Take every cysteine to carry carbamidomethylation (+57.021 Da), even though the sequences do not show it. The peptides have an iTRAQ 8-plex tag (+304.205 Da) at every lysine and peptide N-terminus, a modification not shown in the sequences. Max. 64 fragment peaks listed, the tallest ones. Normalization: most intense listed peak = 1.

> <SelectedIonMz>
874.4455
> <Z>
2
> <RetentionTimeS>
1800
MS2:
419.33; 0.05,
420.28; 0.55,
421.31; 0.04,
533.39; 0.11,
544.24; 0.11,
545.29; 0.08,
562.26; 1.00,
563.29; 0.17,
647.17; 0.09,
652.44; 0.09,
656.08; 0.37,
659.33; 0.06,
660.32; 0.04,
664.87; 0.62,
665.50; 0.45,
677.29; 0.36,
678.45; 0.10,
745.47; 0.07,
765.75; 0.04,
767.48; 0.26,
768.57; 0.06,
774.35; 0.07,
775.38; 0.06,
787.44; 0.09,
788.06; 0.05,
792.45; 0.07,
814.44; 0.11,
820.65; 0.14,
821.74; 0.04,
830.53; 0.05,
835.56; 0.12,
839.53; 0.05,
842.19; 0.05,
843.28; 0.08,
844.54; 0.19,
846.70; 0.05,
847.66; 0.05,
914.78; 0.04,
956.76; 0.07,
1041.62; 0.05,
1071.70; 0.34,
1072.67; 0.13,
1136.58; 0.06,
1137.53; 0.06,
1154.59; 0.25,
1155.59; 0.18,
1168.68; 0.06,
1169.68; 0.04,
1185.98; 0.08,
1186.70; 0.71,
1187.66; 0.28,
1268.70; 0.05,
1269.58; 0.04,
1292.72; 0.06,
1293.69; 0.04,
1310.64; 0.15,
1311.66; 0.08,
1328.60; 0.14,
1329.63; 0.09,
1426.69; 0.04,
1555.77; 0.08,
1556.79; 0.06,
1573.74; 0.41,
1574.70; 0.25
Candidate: DLPLGRDN(deam)GQSDR
Probability: 99%
Alternatives: nothing close
Modified residues: deamidation on N8; Formula: C64[13C]7H118N23[15N]O27; Calculated monoisotopic mass: 1746.8803 Da; Intensity explained: 64%; Protein match: Dihydropyrimidinase-related protein 1 (Crmp1, A0A8I6A2Y7); Residues: 118-130
Fragment matches: 420.28 -> b1 | 421.31 -> b1 iso1 | 533.39 -> b2 | 544.24 -> y5-H2O | 562.26 -> y5 | 563.29 -> y5 iso1 | 656.08 -> y12-H2O++ | 659.33 -> y6-H2O | 664.87 -> y12++ | 677.29 -> y6 | 678.45 -> y6 iso1 | 774.35 -> y7-H2O | 787.44 -> b12++ | 792.45 -> y7 | 1071.70 -> b7 | 1072.67 -> b7 iso1 | 1168.68 -> b8-H2O | 1186.70 -> b8 | 1187.66 -> b8 iso1 | 1310.64 -> y12-H2O | 1328.60 -> y12 | 1329.63 -> y12 iso1 | 1555.77 -> b12-H2O | 1573.74 -> b12 | 1574.70 -> b12 iso1

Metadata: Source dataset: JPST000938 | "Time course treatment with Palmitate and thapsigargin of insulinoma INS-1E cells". Material from Rattus rattus was analysed. Sample conditions: material: INS-1E insulinoma cells; strain: INS-1E. Enzyme used for proteolysis: trypsin. Spectra were acquired by CID fragmentation; the instrument was LTQ Orbitrap Velos. The fragment scans are low resolution (about ±0.5 m/z).